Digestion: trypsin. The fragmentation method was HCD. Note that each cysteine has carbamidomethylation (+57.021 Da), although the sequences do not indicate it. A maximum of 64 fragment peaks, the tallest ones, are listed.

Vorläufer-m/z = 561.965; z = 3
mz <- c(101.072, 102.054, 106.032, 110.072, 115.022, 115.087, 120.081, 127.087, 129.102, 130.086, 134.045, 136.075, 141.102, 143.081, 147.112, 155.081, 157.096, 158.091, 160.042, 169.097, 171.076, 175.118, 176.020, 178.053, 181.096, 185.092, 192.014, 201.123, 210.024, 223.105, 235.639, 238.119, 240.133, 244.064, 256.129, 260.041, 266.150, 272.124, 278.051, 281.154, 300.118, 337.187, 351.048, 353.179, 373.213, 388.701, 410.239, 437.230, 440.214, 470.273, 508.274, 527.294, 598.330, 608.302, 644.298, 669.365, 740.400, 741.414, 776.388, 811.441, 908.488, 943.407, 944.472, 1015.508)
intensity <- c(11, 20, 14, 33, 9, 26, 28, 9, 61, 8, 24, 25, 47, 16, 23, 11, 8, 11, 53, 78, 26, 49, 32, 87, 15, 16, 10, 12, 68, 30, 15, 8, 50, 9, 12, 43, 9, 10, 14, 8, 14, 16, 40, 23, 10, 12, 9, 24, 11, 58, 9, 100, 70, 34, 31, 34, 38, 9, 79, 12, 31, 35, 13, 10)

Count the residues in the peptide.
19 amino acid residues.

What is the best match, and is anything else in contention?
SPSPAPAPAPAAAAGPPTR
Probability correct: 99%

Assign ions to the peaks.
y5 527.294
b9 776.388
y6 598.330
y4 470.273
internal APA 240.133
y1 175.118
y8 740.400
b7 608.302
y7 669.365
y10 908.488
internal PSPA 353.179
internal PAPA 337.187
b2 185.092
y4++ 235.639
b11 944.472
y9 811.441
internal SPA 256.129
b5 440.214
y1-NH3 158.091
b3 272.124
y3 373.213
b12 1015.508
internal PAP 266.150
internal SPA-H2O 238.119
a2 157.096

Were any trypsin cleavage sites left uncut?
Missed cleavages: none.

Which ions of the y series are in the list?
y1, y3, y4, y5, y6, y7, y8, y9 and y10.

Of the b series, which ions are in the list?
b2, b3, b5, b7, b9, b11 and b12.

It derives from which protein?
Splicing factor, arginine/serine-rich 19 (SCAF1, Q9H7N4), residues 498 to 516.